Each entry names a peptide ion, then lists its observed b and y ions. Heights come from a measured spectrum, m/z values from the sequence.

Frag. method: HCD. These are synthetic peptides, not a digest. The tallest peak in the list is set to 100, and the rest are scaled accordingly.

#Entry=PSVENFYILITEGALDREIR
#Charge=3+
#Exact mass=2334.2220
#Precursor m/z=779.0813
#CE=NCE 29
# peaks
(1026.542, 100) "y17^2"
(831.465, 96) "y14^2"
(1119.592, 90) "y19^2"
(1076.076, 68) "y18^2"
(962.020, 64) "y16^2"
(904.999, 49) "y15^2"
(185.092, 40) "b2"
(749.933, 31) "y13^2"
(693.391, 30) "y12^2"
(413.203, 20) "b4"
(636.849, 16) "y11^2"
(175.119, 16) "y1"
(284.160, 15) "b3"
(288.203, 13) "y2"
(573.347, 11) "y4"
(465.262, 11) "y8^2"
(287.177, 8) "y4^2"
(674.314, 8) "b6"
(1063.546, 7) "b9"
(527.246, 6) "b5"
(1024.520, 6) "b18^2"
(950.462, 5) "b8"
(580.307, 5) "y10^2"
(1176.630, 4) "b10"
(1159.607, 4) "y10"

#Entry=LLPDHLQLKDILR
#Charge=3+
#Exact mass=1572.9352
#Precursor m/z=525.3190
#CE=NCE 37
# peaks
(568.351, 100) "y9^2"
(401.287, 75) "y3"
(885.552, 66) "y7"
(516.314, 65) "y4"
(674.391, 60) "y11^2"
(175.119, 46) "y1"
(998.636, 44) "y8"
(757.493, 43) "y6"
(644.409, 41) "y5"
(625.864, 40) "y10^2"
(227.175, 27) "b2"
(499.821, 20) "y8^2"
(288.203, 13) "y2"
(1135.695, 6) "y9"
(322.708, 5) "y5^2"
(1250.722, 3) "y10"
(730.933, 3) "y12^2"
(443.279, 2) "y7^2"
(576.314, 1) "b5"
(1173.663, 1) "b10"
(587.335, 1) "b10^2"
(643.877, 1) "b11^2"
(324.228, 1) "b3"

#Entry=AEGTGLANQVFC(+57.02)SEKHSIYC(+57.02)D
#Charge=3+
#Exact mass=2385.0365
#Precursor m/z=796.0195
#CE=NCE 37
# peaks
(201.087, 100) "b2"
(294.075, 91) "y2"
(258.108, 33) "b3"
(457.139, 30) "y3"
(794.314, 28) "y6"
(1445.582, 22) "y11"
(922.409, 18) "y7"
(842.400, 15) "b9"
(1298.514, 14) "y10"
(1138.483, 6) "y9"
(929.398, 5) "y15^2"
(1051.451, 5) "y8"
(723.295, 5) "y11^2"
(1544.651, 4) "y12"
(134.045, 3) "y1"
(416.178, 3) "b5"

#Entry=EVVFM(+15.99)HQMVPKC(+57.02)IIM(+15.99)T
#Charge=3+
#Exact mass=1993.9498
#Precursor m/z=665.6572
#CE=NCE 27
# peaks
(267.101, 100) "y2"
(883.927, 86) "y14^2"
(229.118, 60) "b2"
(878.447, 46) "y7"
(834.392, 40) "y13^2"
(120.066, 40) "y1"
(1117.517, 34) "b9"
(751.851, 17) "b12^2"
(760.858, 14) "y12^2"
(328.187, 13) "b3"
(808.393, 12) "b13^2"
(864.935, 12) "b14^2"
(1018.448, 11) "b8"
(380.178, 11) "b6^2"
(380.185, 11) "y3"
(687.341, 5) "y11^2"
(1214.570, 4) "b10"
(653.300, 4) "y5"
(475.255, 2) "b4"

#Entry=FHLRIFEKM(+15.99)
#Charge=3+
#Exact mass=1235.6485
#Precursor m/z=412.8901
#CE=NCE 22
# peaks
(476.768, 100) "y7^2"
(545.297, 56) "y8^2"
(285.135, 31) "b2"
(166.053, 10) "y1"
(536.309, 10) "b8^2"
(420.226, 7) "y6^2"
(472.261, 4) "b7^2"
(277.664, 3) "b4^2"
(943.515, 3) "b7"
(398.219, 3) "b3"
(570.259, 2) "y4"
(423.191, 2) "y3"
(407.740, 2) "b6^2"
(334.206, 2) "b5^2"
(294.148, 2) "y2"
(554.320, 1) "b4"
(683.343, 1) "y5"
(667.404, 1) "b5"
(814.472, 1) "b6"
(285.633, 1) "y4^2"